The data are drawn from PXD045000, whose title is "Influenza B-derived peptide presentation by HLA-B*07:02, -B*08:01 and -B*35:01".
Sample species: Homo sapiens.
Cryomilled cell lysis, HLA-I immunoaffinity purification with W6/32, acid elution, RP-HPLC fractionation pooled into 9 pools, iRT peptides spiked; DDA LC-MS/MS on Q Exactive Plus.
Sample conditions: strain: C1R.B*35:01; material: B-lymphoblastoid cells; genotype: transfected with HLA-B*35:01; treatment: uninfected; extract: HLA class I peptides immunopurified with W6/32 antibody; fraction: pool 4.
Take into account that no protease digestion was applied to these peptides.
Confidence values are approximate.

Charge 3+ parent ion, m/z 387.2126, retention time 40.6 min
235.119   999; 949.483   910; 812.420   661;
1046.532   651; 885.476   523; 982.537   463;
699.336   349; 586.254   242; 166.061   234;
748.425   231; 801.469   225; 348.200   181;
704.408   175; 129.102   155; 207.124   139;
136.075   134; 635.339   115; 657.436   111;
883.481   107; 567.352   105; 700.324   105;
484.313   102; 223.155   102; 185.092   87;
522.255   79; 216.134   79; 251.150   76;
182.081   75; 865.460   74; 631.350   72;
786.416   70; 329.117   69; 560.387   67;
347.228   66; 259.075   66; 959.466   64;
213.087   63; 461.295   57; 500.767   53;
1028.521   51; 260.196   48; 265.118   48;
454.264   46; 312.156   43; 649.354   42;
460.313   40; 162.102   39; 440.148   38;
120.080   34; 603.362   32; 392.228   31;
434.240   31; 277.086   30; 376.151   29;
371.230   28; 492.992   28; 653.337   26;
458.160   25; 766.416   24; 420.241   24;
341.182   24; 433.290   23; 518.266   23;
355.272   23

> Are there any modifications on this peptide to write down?
Yes, namely oxidation on M8.

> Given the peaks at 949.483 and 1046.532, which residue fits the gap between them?
That is a gap of 97.049, so it matches proline (P) (residue mass 97.053).

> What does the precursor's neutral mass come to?
Take the m/z, subtract 1.00728, multiply what remains by 3, and you get 1158.616 Da.

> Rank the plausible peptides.
* IPHILKEM(+15.99)Y, 99%

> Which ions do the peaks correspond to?
y1 at 182.081; y2 at 329.117; y3 at 458.160; y4 at 586.254; y5 at 699.336; y6 at 812.420; y7 at 949.483; y8 at 1046.532; b3 at 348.200; y2-CH4SO at 265.118; y3-H2O at 440.148; y4-CH4SO at 522.255; y5-CH4SO at 635.339; y6-CH4SO at 748.425; y8-CH4SO at 982.537; y8-H2O at 1028.521; internal ILK at 355.272; internal LKE at 371.230; internal ILKE at 484.313; internal LKEM(+15.99) at 518.266; imm. Y at 136.075

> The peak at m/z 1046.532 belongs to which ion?
At m/z 1046.532: y8, corresponding to the last 8 residues (PHILKEMY), charge 1+.

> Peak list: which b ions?
b3.

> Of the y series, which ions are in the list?
y1, y2, y3, y4, y5, y6, y7 and y8.